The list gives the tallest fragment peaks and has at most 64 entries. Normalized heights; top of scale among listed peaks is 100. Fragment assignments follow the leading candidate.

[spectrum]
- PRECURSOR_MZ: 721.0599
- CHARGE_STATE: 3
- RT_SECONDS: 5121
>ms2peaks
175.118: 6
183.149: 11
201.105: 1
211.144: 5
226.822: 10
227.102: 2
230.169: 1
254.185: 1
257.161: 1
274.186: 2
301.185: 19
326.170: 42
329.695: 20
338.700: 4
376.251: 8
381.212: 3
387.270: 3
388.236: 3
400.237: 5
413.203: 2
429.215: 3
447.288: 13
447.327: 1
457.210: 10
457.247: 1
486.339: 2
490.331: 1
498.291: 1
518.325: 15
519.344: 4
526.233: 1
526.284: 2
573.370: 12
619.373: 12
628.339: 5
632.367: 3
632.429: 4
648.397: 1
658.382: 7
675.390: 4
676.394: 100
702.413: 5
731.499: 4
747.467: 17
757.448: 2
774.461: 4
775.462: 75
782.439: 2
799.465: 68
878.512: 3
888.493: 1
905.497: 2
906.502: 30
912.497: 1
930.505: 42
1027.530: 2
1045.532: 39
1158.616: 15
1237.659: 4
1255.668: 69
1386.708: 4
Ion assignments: 175.118 -> y1 | 183.149 -> int. PL-CO | 211.144 -> int. PL | 227.102 -> int. PE | 257.161 -> y2-NH3 | 274.186 -> y2 | 326.170 -> int. PLD | 376.251 -> b1 | 387.270 -> y3 | 400.237 -> y7^2 | 413.203 -> int. PESV | 447.288 -> b2 | 457.210 -> int. MPLD | 457.247 -> y8-NH3^2 | 486.339 -> y4 | 490.331 -> a3 | 518.325 -> b3 | 526.284 -> int. PESVL | 573.370 -> y5 | 619.373 -> b4 | 628.339 -> y11^2 | 648.397 -> a5 | 658.382 -> b5-H2O | 676.394 -> b5 | 702.413 -> y6 | 747.467 -> a6 | 757.448 -> b6-H2O | 775.462 -> b6 | 782.439 -> y7-NH3 | 799.465 -> y7 | 878.512 -> a7 | 888.493 -> b7-H2O | 906.502 -> b7 | 912.497 -> y8-H2O | 930.505 -> y8 | 1027.530 -> y9-H2O | 1045.532 -> y9 | 1158.616 -> y10 | 1237.659 -> y11-H2O | 1255.668 -> y11 | 1386.708 -> y12
ID: [TMTpro]-AAATGVMPLDMPESVLVR
Probability: 99%
Modified residues: a TMTpro tag on the N-terminus | Error: -1.3 ppm | Backbone bonds with an ion: 17 of 17 | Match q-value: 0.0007

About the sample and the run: Enzyme used for proteolysis: trypsin. The experiment used Orbitrap Fusion Lumos as its mass spectrometer.